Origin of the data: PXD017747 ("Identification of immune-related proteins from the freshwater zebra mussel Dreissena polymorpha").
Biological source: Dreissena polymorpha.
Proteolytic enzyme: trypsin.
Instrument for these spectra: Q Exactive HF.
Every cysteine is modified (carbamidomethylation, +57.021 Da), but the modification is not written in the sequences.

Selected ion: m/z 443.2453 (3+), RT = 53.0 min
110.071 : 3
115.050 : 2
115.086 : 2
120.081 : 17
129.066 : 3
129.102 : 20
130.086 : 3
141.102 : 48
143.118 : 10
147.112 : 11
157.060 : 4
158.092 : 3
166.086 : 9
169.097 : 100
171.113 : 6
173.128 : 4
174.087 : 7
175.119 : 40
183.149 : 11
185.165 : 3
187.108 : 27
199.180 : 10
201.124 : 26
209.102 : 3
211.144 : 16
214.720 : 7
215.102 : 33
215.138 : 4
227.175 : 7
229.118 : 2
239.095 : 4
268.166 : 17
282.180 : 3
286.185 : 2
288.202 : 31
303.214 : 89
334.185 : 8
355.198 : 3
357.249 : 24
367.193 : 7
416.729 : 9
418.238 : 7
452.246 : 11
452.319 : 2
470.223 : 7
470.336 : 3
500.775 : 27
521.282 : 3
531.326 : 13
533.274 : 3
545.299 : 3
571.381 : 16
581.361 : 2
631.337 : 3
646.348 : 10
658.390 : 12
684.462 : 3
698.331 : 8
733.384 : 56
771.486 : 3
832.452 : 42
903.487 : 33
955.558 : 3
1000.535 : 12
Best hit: VDLPAVSDIDKR (99%)
Modified residues: none | Intensity explained: 74% | Backbone bonds with an ion: 10 of 11 | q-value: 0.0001 | Protein: Pyruvate kinase (DPMN_181123, A0A9D4I507) | Protein's organism: Dreissena polymorpha
Peak annotations:
mz,ion
141.102,int. PA-28
143.118,int. AV-28
158.092,y1-17
169.097,int. PA
171.113,int. AV
175.119,y1
183.149,int. LP-28
187.108,a2
201.124,int. DL-28
211.144,int. LP
215.102,b2
229.118,int. DL
268.166,int. PAV
282.180,int. LPA
286.185,y2-17
303.214,y2
334.185,y9^3
355.198,int. PAVS
367.193,y6^2
416.729,y7^2
418.238,y3
452.246,y8^2
470.223,int. PAVSD
500.775,y9^2
531.326,y4
646.348,y5
733.384,y6
832.452,y7
903.487,y8
1000.535,y9